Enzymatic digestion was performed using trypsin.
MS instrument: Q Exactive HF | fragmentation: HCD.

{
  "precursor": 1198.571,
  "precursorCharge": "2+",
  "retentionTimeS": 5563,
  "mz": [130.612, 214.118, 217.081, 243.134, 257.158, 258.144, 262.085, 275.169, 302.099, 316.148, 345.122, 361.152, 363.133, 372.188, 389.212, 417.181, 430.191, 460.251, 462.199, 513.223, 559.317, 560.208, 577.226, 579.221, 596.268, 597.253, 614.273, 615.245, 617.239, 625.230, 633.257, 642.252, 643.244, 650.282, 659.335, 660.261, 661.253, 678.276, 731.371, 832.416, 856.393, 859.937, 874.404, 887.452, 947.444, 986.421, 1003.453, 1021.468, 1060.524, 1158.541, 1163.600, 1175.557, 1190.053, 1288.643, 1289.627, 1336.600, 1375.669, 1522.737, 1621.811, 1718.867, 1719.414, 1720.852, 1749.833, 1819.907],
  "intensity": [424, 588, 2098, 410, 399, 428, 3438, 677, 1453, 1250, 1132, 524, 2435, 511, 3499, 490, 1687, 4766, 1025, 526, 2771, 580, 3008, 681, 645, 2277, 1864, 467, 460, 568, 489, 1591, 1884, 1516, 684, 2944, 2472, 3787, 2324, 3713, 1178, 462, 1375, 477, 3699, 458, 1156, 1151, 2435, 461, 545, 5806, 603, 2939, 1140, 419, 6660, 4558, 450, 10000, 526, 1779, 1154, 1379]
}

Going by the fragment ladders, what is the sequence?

The precursor appears at m/z 1198.571 with charge 2+; its neutral mass is 2395.127 Da.

y series, read from the C-terminus, starting from water plus a proton (19.018):
y2 275.169: +256.151 = a gap that may be K + Q (this step gives no order)
y3 389.212: +114.043 = N
y4 460.251: +71.039 = A
y5 559.317: +99.066 = V
y7 731.371: +172.054 = a gap that may be D + G (this step gives no order)
y8 832.416: +101.045 = T
y9 947.444: +115.028 = D
y10 1060.524: +113.080 = L/I
y11 1175.557: +115.033 = D
y12 1288.643: +113.086 = L/I
y13 1375.669: +87.026 = S
y14 1522.737: +147.068 = F
y15 1621.811: +99.074 = V
y16 1718.867: +97.056 = P
y17 1819.907: +101.040 = T
Subtracting the last y ion from MH+: 576.23 = a gap (residues unknown)

b series, N-terminal residue first, counted from a proton (1.007):
b2 217.081: +216.074 = a gap that may be D + T, or E + S (this step gives no order)
b3 316.148: +99.067 = V
b4 430.191: +114.043 = N
b5 577.226: +147.035 = M(+15.99)
b6 678.276: +101.050 = T
b8 874.404: +196.128 = a gap that may be P + V (this step gives no order)
b9 1021.468: +147.064 = F
b ion 1336.600: +315.132 = a gap that may be E + W (this step gives no order)

These singly charged ions give only part of the sequence: {216.074}VNM[+15.9949]TPVFSLDLDT{172.054}VAN{256.151}. L is written for L/I.

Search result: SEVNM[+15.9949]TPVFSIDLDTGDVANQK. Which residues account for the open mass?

SE weighs 216.075, for the gap of 216.074.
GD weighs 172.048, for the gap of 172.054.
QK weighs 256.154, for the gap of 256.151.
The whole peptide comes to 2395.121 Da, against 2395.127 measured.

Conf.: very strong
Marked peaks: y16 = 1718.867; y13 = 1375.669; y11 = 1175.557; y4 = 460.251; y14 = 1522.737; b6 = 678.276; y8 = 832.416; y9 = 947.444; y3 = 389.212; internal-NM[+15.9949] = 262.085; b5 = 577.226; b6-H2O = 660.261; y12 = 1288.643; y5 = 559.317; b6-NH3 = 661.253; internal-NM[+15.9949]T = 363.133; y10 = 1060.524; y7 = 731.371; b2 = 217.081; b6-CH4SO = 614.273; b4 = 430.191; a6 = 650.282; y17 = 1819.907; b8 = 874.404; b3 = 316.148; b8-H2O = 856.393; b9-H2O = 1003.453; b9 = 1021.468; internal-NM[+15.9949]T-H2O = 345.122; internal-VNM[+15.9949]T = 462.199; internal-PVFSID = 659.335; y2 = 275.169; p-NH3++ = 1190.053; internal-VN = 214.118; b5-NH3 = 560.208; internal-VNM[+15.9949] = 361.152; y3-NH3 = 372.188; y16++ = 859.937; y11-NH3 = 1158.541; y15 = 1621.811; y2-NH3 = 258.144; b12 = 1336.600; y2-H2O = 257.158